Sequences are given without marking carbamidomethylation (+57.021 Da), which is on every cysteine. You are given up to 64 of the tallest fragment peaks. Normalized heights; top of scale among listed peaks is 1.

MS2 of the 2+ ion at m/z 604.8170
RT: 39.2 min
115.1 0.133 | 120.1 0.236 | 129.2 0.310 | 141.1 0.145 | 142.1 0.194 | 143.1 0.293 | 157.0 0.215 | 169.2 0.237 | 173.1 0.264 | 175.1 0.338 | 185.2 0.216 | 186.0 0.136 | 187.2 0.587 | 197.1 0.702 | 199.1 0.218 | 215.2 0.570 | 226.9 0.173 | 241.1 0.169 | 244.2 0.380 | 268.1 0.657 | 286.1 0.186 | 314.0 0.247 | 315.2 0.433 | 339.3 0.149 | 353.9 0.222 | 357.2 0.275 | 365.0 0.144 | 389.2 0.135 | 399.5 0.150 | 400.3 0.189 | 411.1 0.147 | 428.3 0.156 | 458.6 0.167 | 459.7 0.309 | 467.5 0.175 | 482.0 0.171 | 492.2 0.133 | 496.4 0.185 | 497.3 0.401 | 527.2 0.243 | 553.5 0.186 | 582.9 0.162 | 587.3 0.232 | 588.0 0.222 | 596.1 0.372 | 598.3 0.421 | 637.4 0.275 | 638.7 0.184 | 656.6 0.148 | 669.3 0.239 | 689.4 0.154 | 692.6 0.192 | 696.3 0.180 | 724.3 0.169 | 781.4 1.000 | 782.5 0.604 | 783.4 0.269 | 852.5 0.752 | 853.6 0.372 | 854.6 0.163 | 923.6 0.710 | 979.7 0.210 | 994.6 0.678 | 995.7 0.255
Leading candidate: ITAAAGSTFVDR
Certainty: 0.99
Modifications: none; Molecular formula: C52H85N15O18; Precursor error: -0.2 ppm; Explained intensity: 42%; Cleavages seen: 8 of 11; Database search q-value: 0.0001; From protein: Potassium-transporting ATPase ATP-binding subunit (kdpB, A0A1S1P1T6); Taxon: Methylorubrum extorquens; Precursor neutral mass: 1207.619 Da
Labelled peaks: 120.1 imm(F), 175.1 y(1), 187.2 a(2), 215.2 b(2), 339.3 b(4)-H2O, 357.2 b(4), 389.2 y(3), 400.3 a(5), 428.3 b(5), 596.1 prec-H2O²⁺, 637.4 y(5), 724.3 y(6), 781.4 y(7), 782.5 y(7) M+1, 852.5 y(8), 853.6 y(8) M+1, 923.6 y(9), 994.6 y(10), 995.7 y(10) M+1

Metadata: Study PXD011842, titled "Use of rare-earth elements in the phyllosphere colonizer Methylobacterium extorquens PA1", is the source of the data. The sample comes from Methylorubrum extorquens PA1. Sample details: strain: PA1; material: bacterial cells; setting: in planta (Arabidopsis thaliana phyllosphere). The sample was digested using trypsin. Tandem mass spectra were obtained on Orbitrap Fusion by means of HCD fragmentation. The fragment scans are low resolution (about ±0.5 m/z).